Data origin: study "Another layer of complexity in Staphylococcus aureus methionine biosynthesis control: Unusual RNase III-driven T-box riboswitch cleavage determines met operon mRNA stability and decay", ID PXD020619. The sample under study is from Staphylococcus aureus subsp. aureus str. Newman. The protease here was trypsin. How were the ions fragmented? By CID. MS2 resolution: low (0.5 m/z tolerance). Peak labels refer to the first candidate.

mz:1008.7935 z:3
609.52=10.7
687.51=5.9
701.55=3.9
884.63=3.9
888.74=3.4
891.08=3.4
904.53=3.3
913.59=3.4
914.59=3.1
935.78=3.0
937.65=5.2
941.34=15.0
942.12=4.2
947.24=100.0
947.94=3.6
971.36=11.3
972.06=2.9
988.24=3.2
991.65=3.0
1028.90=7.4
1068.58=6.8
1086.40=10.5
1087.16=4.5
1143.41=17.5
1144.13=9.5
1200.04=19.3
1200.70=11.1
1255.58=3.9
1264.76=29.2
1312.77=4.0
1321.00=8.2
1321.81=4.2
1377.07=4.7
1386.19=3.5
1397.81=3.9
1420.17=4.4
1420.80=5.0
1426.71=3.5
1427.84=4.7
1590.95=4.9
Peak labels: {"y10++": 609.52, "y12++ +LA": 701.55, "y17++": 971.36, "y19++ +DD": 1086.40, "y20++ +N": 1143.41, "y21++ +L": 1200.04, "y23++ +LE": 1321.00, "y25+++ +PT": 947.24, "y10-NH3": 1200.70}
Top hit: GEPTLELNDDGGYFDLAPTDLGENC(cam)RR
Est. probability: 90%
Elemental formula: C127H194N36O48S
Mass error: +0.7 ppm
Explained intensity: 53%
Backbone bonds with an ion: 8 of 26
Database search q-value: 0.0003
Neutral mass: 3023.359 Da